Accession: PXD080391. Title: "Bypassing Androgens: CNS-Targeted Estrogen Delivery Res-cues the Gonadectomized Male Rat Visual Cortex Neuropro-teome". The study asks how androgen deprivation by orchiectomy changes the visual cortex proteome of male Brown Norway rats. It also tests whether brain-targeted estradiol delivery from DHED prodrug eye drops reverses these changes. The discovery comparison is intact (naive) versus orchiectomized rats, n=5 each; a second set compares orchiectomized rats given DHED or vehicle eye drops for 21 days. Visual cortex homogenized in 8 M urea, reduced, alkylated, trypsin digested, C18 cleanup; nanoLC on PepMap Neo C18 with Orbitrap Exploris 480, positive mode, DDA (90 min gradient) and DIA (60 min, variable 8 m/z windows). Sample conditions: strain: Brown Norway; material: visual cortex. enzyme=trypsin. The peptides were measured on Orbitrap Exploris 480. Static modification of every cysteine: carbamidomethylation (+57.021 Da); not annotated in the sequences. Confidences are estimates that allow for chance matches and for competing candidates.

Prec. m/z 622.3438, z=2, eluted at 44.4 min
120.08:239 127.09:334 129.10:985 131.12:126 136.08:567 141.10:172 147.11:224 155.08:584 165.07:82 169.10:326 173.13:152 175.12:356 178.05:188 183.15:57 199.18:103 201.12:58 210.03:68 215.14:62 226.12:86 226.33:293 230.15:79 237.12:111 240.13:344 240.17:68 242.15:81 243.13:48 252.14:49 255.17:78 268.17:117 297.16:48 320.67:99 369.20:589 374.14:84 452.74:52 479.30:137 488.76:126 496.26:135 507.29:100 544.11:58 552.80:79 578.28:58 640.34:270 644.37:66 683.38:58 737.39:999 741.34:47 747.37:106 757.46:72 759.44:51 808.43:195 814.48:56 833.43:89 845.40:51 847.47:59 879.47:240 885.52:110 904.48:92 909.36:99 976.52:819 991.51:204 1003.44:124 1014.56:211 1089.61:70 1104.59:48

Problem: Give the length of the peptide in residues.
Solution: Residues: 13.

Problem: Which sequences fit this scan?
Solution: GPLPAAPPAAPER
P(correct): 99%
Other possibilities: none

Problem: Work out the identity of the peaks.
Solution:
737.39 → y7
976.52 → y10
369.20 → y7^2+
155.08 → b2
175.12 → y1
240.13 → int PAA
127.09 → a2
169.10 → int PA
640.34 → y6
879.47 → y9
808.43 → y8
141.10 → int PA-CO
479.30 → a6
488.76 → y10^2+
268.17 → b3
507.29 → b6
320.67 → y6^2+
1089.61 → y11
240.17 → a3

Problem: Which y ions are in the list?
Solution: y1, y6, y7, y8, y9, y10 and y11.

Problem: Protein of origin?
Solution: Reticulon-4 (Rtn4, Q9JK11), residues 92 to 104.

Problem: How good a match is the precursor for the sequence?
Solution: The calculated m/z comes out at 622.3433, for an error of +0.8 ppm.

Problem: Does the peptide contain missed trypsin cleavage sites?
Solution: There are none.